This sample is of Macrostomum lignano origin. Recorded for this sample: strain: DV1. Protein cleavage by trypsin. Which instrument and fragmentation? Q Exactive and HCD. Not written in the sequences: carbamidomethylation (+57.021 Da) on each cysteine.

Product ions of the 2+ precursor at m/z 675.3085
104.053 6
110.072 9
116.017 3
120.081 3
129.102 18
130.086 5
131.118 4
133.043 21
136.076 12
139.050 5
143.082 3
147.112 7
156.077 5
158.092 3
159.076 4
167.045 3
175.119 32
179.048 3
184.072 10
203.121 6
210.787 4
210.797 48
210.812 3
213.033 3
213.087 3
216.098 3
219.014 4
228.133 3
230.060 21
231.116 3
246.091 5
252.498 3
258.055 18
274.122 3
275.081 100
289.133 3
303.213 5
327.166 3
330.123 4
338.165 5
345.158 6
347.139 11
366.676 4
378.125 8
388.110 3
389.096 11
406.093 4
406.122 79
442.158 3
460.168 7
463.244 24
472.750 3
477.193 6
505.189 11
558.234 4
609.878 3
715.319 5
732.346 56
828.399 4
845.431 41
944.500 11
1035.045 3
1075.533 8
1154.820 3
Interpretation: CNMVLGPDCKR
Match confidence: 99%
Mods: only the fixed ones
Molecular formula: C53H92N18O17S3
Precursor error: -1.9 ppm
Share of listed intensity explained: 68%
Bonds covered: 8 of 10
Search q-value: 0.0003
Neutral mass: 1348.602 Da
Peak assignments: {"275.081": "b2", "406.122": "b3", "732.346": "y6", "845.431": "y7", "175.119": "y1", "463.244": "y3", "133.043": "a1", "258.055": "b2-17", "944.500": "y8", "389.096": "b3-17", "505.189": "b4", "1075.533": "y9", "378.125": "a3", "477.193": "a4", "203.121": "int MV-28", "104.053": "Imm-M", "345.158": "int NMV", "303.213": "y2", "715.319": "y6-17", "338.165": "y5(2+)", "246.091": "int NM", "366.676": "y6(2+)", "828.399": "y7-17", "231.116": "int MV", "472.750": "y8(2+)", "289.133": "int CK", "158.092": "y1-17", "388.110": "b3-18", "213.087": "int PD"}